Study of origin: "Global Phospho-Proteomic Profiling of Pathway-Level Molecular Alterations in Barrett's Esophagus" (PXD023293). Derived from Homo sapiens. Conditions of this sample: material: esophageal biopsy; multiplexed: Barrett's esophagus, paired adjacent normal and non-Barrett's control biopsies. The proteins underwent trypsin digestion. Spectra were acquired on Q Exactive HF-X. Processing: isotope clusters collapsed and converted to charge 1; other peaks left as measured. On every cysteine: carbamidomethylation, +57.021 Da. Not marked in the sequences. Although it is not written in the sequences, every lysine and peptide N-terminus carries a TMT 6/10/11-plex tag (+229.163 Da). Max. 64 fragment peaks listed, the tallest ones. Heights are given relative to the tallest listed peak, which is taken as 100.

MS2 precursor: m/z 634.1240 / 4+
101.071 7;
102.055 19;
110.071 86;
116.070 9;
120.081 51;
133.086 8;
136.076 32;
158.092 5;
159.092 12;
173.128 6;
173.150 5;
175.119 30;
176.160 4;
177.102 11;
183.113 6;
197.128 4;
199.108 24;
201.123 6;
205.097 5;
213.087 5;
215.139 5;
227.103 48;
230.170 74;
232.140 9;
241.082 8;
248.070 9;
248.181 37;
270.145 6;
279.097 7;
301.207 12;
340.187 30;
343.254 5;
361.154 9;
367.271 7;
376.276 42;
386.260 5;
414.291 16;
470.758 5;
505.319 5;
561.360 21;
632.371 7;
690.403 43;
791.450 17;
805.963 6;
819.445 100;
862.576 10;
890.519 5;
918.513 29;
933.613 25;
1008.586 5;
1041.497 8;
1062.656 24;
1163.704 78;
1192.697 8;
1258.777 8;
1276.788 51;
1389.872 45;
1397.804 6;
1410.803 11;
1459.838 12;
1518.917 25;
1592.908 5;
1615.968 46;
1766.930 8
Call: ALFEEVPELLTEAEKK, 99%
Molecular formula: C108[13C]12H196N21[15N]3O34
Explained intensity: 68%
Protein: Bifunctional purine biosynthesis protein ATIC (ATIC, P31939)
Residues: 510-525
Species: Homo sapiens
Fragment matches: [(102.055, "E immonium"), (120.081, "F immonium"), (197.128, "internal VP"), (199.108, "internal PE-28"), (215.139, "internal LT"), (227.103, "internal PE"), (230.170, "cleaved tag"), (301.207, "b1"), (340.187, "internal PEL"), (367.271, "y2^2"), (376.276, "y1"), (414.291, "b2"), (561.360, "b3"), (690.403, "b4"), (791.450, "a5"), (819.445, "b5"), (862.576, "y3"), (890.519, "a6"), (918.513, "b6"), (933.613, "y4"), (1062.656, "y5"), (1163.704, "y6"), (1258.777, "y7-18"), (1276.788, "y7"), (1389.872, "y8"), (1518.917, "y9"), (1615.968, "y10")]